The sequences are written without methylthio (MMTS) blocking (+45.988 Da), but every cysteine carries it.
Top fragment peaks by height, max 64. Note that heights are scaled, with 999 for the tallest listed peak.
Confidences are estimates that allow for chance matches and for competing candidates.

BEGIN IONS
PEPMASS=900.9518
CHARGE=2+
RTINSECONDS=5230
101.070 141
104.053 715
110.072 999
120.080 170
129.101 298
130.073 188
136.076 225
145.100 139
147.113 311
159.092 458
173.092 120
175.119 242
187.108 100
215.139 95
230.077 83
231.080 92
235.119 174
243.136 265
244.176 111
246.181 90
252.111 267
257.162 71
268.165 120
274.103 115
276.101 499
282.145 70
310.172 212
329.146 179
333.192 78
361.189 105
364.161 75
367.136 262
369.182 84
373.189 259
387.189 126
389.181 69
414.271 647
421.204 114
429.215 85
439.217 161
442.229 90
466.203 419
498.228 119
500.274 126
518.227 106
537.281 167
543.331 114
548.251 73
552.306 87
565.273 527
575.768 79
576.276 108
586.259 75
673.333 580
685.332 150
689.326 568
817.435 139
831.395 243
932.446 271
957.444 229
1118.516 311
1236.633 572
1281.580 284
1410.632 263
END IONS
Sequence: HNDVVPTMAQGVIEYK
P(correct): 0.99
Mods: none
Monoisotopic mass: 1799.8876 Da
Matched intensity: 45%
Bonds covered: 9 of 15
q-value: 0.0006
Measured neutral mass: 1799.889 Da
Order taken from the database: H1-N2, P6-G11
What each peak is: 101.07 -> Q immonium | 104.05 -> M immonium | 110.07 -> H immonium | 129.10 -> y1-H2O | 136.08 -> Y immonium | 147.11 -> y1 | 252.11 -> b2 | 310.17 -> y2 | 329.15 -> internal NDV | 367.14 -> b3 | 421.20 -> y3-H2O | 429.22 -> internal VPTM | 439.22 -> y3 | 466.20 -> b4 | 537.28 -> a5 | 548.25 -> b5-NH3 | 552.31 -> y4 | 565.27 -> b5 | 575.77 -> b11^2 | 673.33 -> b13-NH3^2 | 1236.63 -> y11

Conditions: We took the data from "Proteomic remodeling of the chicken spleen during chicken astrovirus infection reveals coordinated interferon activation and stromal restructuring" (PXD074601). Taxon: Gallus gallus. The sample: strain: specific-pathogen-free White Leghorn; material: spleen; time: 4 days post-infection. Protease used: trypsin. Measured on Q Exactive.